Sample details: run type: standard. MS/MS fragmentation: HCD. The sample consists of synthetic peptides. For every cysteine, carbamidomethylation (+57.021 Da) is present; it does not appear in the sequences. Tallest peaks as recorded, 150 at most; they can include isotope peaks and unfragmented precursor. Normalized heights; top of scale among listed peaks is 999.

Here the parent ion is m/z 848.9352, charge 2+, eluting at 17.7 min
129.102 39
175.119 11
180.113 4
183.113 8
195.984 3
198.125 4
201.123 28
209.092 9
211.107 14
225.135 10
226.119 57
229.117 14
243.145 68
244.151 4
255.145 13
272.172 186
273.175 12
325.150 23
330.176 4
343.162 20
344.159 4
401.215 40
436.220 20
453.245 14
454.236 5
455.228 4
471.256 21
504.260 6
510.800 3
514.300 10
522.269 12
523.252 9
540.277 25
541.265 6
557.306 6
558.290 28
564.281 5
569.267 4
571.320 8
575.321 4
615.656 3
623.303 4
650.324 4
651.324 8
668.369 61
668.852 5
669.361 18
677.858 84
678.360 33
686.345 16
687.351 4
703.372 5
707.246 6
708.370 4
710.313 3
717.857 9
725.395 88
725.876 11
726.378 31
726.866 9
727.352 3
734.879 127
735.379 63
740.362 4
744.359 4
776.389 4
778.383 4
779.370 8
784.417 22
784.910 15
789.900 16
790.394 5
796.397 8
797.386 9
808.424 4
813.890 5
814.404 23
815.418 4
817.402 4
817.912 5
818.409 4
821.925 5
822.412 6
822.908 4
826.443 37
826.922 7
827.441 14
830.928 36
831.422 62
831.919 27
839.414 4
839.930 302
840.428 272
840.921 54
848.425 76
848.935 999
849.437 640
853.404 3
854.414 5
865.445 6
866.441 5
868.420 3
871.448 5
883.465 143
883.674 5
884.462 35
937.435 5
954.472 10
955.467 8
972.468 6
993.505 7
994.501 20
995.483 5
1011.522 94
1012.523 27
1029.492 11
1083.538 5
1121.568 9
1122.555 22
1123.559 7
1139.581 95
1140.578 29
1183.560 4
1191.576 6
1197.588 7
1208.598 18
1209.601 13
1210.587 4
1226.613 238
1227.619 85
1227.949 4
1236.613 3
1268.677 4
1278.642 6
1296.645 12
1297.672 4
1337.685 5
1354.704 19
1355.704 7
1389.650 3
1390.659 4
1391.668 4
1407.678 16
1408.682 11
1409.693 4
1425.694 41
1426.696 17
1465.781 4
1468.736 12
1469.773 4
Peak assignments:
175.119,y1
201.123,a2
211.107,b2-18
229.117,b2
243.145,int. NK
244.151,int. NK+i
255.145,y2-17
272.172,y2
273.175,y2+i
325.150,b3-18
330.176,int. NKS
343.162,b3
344.159,int. SQQ
401.215,y3
436.220,b8(2+)
453.245,b4-18
454.236,b4-17
471.256,b4
514.300,y4
540.277,b5-18
541.265,b5-17
558.290,b5
571.320,y5
668.369,y6
668.852,y13-18(2+)
677.858,y13(2+)
678.360,y13(2+)+i
686.345,b6
687.351,b6+i
708.370,y7-17
725.395,y7
725.876,y14-18(2+)
734.879,y14(2+)
735.379,y14(2+)+i
784.417,y15(2+)
796.397,b7-18
797.386,b7-17
808.424,y8-18
814.404,b7
826.443,y8
827.441,y8+i
839.930,parent-18(2+)
840.428,parent-18(2+)+i
848.935,parent(2+)
849.437,parent(2+)+i
853.404,b8-18
865.445,y9-18
866.441,y9-18+i
883.465,y9
884.462,y9+i
954.472,b9-18
955.467,b9-18+i
972.468,b9
993.505,y10-18
994.501,y10-17
1011.522,y10
1012.523,y10+i
1029.492,b10
1121.568,y11-18
1122.555,y11-17
1123.559,y11-17+i
1139.581,y11
1140.578,y11+i
1183.560,b12
1208.598,y12-18
1209.601,y12-18+i
1226.613,y12
1227.619,y12+i
1278.642,b13-18
1296.645,b13
1337.685,y13-17
1354.704,y13
1355.704,y13+i
1407.678,b14-18
1408.682,b14-18+i
1409.693,b14-18+2i
1425.694,b14
1426.696,b14+i
1468.736,y14
Sequences that fit:
  EVNKSQQGTGPGLEPR - very strong, 99%
Modifications: none
Elemental formula: C70H117N23O26
Monoisotopic mass: 1695.8540 Da
Observed mass: 1695.856 Da
Stretches of unproven order: none